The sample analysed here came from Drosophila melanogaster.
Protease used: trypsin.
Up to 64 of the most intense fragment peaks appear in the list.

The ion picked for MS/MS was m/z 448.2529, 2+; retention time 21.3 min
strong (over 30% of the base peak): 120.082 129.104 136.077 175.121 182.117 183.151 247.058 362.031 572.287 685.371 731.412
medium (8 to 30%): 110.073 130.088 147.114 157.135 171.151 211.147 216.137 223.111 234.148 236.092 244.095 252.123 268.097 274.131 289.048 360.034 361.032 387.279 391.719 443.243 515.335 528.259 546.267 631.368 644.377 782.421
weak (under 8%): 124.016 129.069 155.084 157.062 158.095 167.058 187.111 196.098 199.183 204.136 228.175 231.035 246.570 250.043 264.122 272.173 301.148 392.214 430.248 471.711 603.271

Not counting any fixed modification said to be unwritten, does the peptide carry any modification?
No, none.

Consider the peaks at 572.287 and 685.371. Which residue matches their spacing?
The gap equals 113.084 and corresponds to leucine or isoleucine (L/I), which has a residue mass of 113.084.

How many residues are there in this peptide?
Residues: 8.

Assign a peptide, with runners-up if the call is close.
  LPIEGNPR (almost certain, 99%)

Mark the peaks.
y1-NH3 at 158.095, y1 at 175.121, a2 at 183.151, b2 at 211.147, y2 at 272.173, y7 2+ at 391.719, y4 at 443.243, y5 at 572.287, y6 at 685.371, y7 at 782.421